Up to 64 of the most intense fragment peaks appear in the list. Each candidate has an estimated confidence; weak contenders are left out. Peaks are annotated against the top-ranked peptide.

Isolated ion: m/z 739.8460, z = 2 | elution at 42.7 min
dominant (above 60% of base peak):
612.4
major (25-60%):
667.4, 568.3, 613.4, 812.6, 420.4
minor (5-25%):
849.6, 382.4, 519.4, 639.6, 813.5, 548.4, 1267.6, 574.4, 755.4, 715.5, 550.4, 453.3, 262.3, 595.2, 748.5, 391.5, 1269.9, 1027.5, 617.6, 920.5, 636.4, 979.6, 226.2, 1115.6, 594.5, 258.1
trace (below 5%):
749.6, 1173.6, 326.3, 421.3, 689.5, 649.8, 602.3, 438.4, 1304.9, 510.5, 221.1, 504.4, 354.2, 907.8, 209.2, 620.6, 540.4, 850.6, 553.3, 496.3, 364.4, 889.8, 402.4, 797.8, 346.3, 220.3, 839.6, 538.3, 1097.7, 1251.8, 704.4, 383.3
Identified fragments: [(354.2, "a3"), (364.4, "b3-H2O"), (382.4, "b3"), (383.3, "b3 isotope"), (453.3, "b4"), (540.4, "a5"), (550.4, "b5-H2O"), (568.3, "b5"), (594.5, "y5-H2O"), (612.4, "y5"), (613.4, "y5 isotope"), (667.4, "b6"), (812.6, "y7"), (813.5, "y7 isotope"), (849.6, "b8-H2O"), (850.6, "b8-H2O isotope"), (1097.7, "y10"), (1304.9, "b12")]
First choice: [+42.0106]-SDHADVSLPPQDR (very high)
PTMs: acetylation on the N-terminus; Calculated mass: 1477.6797 Da; Mass error: -1.5 ppm; Intensity explained: 54%; Bonds covered: 6 of 12; Source protein: STAM-binding protein (Stambp, Q8R424); Stretches of unproven order: S1-H3, S7-L8, P9-D12

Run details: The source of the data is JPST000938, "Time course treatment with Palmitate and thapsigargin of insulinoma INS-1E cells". Organism of origin: Rattus rattus. Digestion protease: trypsin. The instrument in this experiment was LTQ Orbitrap Velos; ions were fragmented by CID. MS2 resolution: low (0.5 m/z tolerance).